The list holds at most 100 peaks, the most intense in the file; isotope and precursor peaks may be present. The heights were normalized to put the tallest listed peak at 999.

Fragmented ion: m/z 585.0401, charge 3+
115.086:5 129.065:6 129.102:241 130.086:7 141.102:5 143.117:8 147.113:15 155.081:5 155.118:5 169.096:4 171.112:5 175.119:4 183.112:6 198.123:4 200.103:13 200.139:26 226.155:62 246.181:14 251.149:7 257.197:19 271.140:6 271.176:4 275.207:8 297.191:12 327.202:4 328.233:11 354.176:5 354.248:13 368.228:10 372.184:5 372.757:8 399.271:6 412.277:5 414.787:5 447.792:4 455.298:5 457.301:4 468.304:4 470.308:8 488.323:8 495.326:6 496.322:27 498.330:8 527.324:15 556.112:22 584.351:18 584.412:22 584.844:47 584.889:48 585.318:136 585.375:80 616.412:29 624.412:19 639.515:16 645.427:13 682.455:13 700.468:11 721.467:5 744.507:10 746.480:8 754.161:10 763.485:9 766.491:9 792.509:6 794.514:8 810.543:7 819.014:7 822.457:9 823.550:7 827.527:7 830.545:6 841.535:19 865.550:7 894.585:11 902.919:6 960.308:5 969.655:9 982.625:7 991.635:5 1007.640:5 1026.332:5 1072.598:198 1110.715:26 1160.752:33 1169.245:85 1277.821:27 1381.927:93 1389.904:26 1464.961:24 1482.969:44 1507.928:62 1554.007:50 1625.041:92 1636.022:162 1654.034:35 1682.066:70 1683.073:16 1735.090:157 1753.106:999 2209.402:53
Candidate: AGAATPKKSIKKTPKKV (99%)
Calculated mass: 1752.0985 Da | Mass error: -0.0 ppm | Intensity explained: 49% | Cleavages seen: 9 of 16 | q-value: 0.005 | Observed mass: 1752.098 Da
Assignments:
1753.106: parent
1636.022: b16
1381.927: y12
1625.041: y15
1682.066: y16
1507.928: b15
1554.007: y14
1482.969: y13
1464.961: y13-H2O
841.535: y16^2
1683.073: y16 M+1
527.324: b11^2
246.181: y2
682.455: y6-H2O
200.103: b3
354.248: int(PKK)
700.468: y6
271.140: b4
129.065: b2
455.298: int(TPKK)
354.176: b5-H2O
414.787: y7^2
372.184: b5
327.202: int(TPK)

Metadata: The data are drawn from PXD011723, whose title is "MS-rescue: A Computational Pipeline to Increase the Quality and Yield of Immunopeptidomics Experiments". The origin of the sample is Homo sapiens. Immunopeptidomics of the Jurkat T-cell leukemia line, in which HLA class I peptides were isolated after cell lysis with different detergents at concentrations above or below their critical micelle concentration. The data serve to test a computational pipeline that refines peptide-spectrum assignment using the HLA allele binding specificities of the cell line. Experimental condition: strain: Jurkat; material: cells; health: T-cell acute lymphoblastic leukemia; treatment: lysis with sodium deoxycholate; dose: 0.25% (w/v); extract: HLA class I immunoprecipitation (W6/32); fraction: pooled even fractions. Measurement was carried out with no protease digestion. Recorded on Orbitrap Fusion Lumos.